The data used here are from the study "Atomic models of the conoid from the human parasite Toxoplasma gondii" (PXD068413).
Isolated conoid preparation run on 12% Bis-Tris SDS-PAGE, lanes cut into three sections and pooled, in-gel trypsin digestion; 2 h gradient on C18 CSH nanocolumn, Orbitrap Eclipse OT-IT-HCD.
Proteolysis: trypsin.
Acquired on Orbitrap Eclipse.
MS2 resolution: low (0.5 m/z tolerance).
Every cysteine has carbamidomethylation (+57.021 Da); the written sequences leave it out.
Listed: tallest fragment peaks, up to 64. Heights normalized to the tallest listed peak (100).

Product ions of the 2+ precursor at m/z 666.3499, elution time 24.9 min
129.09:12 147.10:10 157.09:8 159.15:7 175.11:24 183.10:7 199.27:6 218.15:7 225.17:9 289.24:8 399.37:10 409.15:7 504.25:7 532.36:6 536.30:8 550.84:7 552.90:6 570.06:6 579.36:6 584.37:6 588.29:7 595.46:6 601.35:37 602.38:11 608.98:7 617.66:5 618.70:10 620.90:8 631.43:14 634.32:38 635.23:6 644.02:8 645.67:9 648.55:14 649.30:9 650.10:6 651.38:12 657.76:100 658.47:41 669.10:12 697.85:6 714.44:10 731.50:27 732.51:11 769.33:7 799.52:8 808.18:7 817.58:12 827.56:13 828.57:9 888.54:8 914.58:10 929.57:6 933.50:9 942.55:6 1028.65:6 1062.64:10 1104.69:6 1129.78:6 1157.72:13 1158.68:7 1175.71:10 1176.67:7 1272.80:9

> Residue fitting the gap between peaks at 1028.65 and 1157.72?
The separation is 129.07, consistent with glutamate (E) at residue mass 129.04.

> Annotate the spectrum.
175.11	y1 +R
731.50	y6
933.50	y8 +SD
1062.64	y9 +E
1175.71	y10 +I
588.29	y10++
399.37	b3 +RIE
601.35	b5 +SD
714.44	b6 +L
827.56	b7 +I
914.58	b8 +S
1028.65	b9 +N
1157.72	b10 +E
584.37	b5-NH3
129.09	a1
799.52	a7
657.76	prec-H2O++
602.38	b5 isotope
732.51	y6 isotope
1176.67	y10 isotope

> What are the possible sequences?
RIESDLISNER (0.99)